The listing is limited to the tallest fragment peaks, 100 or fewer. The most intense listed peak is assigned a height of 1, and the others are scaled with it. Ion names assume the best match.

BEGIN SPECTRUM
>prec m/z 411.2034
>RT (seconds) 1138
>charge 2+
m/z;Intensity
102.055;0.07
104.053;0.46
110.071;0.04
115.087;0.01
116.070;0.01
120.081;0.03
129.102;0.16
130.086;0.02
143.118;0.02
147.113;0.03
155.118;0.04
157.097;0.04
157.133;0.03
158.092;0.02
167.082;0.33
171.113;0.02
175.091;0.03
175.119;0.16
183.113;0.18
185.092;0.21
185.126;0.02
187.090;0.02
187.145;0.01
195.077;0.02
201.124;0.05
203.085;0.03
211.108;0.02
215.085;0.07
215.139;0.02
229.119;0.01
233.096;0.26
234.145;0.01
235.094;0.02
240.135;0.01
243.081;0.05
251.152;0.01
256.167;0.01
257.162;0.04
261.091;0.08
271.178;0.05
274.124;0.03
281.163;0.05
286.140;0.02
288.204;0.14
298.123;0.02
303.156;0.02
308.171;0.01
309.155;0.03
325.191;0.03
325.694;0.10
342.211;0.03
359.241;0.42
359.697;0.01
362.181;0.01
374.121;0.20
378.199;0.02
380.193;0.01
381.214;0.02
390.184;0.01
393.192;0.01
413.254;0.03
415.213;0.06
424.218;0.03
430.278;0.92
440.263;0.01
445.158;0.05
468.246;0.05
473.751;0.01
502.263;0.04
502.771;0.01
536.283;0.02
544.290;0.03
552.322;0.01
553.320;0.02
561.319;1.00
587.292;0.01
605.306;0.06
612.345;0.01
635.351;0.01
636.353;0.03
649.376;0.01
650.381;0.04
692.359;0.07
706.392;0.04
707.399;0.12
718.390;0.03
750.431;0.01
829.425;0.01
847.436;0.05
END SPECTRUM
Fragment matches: 175.12: y1 +R, 288.20: y2 +L, 359.24: y3 +A, 430.28: y4 +A, 561.32: y5 +M, 281.16: y5 2+, 692.36: y6 +M, 261.09: b2 +EM, 158.09: y1-NH3, 271.18: y2-NH3, 342.21: y3-NH3, 413.25: y4-NH3, 544.29: y5-NH3, 243.08: b2-H2O, 374.12: b3-H2O, 445.16: b4-H2O, 102.06: a1, 233.10: a2, 175.09: int MA-CO, 203.09: int MA, 256.17: int AAL, 274.12: int MAA, 104.05: M immonium
Ranking:
1. EMMAALR, 50%
2. EMMAAIR, 50%

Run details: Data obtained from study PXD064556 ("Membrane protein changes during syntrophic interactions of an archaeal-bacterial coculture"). Species listed for the study: Nitratidesulfovibrio vulgaris str. Hildenborough and Methanococcus maripaludis S2. The sample: treatment: monoculture; material: whole cells; medium: CCMA medium, anaerobic, 37 °C; time: stationary phase. The proteins underwent trypsin digestion. Instrument = Orbitrap Exploris 480; fragmentation = HCD.